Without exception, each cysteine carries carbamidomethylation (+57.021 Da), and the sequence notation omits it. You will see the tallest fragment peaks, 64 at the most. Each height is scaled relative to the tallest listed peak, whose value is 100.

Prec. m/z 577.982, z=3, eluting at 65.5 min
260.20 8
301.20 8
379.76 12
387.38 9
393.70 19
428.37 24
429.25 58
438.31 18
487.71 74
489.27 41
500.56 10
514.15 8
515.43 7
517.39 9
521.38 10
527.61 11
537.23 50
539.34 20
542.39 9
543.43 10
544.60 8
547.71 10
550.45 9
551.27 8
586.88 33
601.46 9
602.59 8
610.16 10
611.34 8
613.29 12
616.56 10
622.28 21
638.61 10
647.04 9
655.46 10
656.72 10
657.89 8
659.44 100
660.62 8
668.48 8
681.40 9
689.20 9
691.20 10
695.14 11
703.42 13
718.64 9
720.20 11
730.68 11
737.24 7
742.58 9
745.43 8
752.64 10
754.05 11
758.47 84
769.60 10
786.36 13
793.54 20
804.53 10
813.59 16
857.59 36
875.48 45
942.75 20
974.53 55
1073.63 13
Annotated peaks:
- 260.20: y2 +IK
- 489.27: y4 +ND
- 659.44: y6 +VA
- 758.47: y7 +V
- 379.76: y7^2
- 857.59: y8 +V
- 515.43: y10^2 +TA
- 703.42: b6
- 804.53: b7 +T
- 875.48: b8 +A
- 438.31: b8^2
- 974.53: b9 +V
- 487.71: b9^2
- 1073.63: b10 +V
- 537.23: b10^2
- 586.88: b11^2 +V
- 737.24: b14^2 +AND
- 542.39: y5-H2O
- 429.25: y8^2 or b8-H2O^2
- 660.62: y6 13C
Best hit: FQADLQTAVVVANDIK (0.90)
Chemical formula: C77H126N20O25
Intensity explained: 58%
Bond coverage: 8 of 15

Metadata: The study's record names Mus musculus and Rattus norvegicus. Sample conditions: method: Orbitrap Elite, nanoLC-MS/MS, CID top-10, positive; genotype: Noelin-1 knockout; treatment: affinity purification with anti-Noelin-1 antibody (commercial). Protein cleavage by trypsin. The fragmentation method was CID. Expect fragment mass errors of up to 0.5 m/z.